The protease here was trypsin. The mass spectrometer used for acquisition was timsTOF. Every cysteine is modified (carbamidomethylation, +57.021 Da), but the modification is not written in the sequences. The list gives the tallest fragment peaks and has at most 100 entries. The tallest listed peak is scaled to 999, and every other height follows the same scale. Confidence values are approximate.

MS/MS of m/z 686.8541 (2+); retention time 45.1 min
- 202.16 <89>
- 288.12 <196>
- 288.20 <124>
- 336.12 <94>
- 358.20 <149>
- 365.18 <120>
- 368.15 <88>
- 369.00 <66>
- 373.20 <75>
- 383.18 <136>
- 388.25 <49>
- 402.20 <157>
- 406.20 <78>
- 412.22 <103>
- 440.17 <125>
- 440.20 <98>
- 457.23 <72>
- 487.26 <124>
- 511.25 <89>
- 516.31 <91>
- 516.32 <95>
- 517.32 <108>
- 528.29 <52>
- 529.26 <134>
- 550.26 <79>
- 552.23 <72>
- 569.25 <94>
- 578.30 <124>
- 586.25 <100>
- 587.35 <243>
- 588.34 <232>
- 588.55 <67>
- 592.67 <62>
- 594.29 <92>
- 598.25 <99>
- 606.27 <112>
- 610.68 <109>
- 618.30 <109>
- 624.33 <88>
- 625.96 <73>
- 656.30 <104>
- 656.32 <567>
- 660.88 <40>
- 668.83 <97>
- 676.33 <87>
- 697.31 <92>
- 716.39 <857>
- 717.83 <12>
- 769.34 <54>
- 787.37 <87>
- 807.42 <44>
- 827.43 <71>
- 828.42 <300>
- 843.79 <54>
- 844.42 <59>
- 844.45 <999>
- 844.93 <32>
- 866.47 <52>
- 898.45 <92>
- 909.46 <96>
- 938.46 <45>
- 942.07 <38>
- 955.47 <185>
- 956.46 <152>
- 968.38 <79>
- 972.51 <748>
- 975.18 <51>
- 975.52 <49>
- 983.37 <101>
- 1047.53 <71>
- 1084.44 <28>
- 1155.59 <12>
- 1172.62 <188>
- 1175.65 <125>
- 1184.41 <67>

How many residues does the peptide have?
12 residues in total.

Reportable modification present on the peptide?
No modification to report.

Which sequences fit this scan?
AESLQQEAEVLR
Estimated confidence: 99%
Runners-up: none close

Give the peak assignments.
{"288.20": "y2", "516.32": "y4", "587.35": "y5", "716.39": "y6", "844.45": "y7", "972.51": "y8", "1172.62": "y10", "288.12": "b3", "529.26": "b5", "827.43": "y7-NH3", "955.47": "y8-NH3", "1155.59": "y10-NH3", "578.30": "y10-NH3(2+)", "511.25": "b5-H2O", "769.34": "b7-NH3"}

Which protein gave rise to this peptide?
Dynactin subunit 1 (DCTN1, A0A3Q1LJA4), residues 356 to 367.

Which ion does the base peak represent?
m/z 844.45 corresponds to y7, i.e. the last 7 residues (QEAEVLR), charge 1+.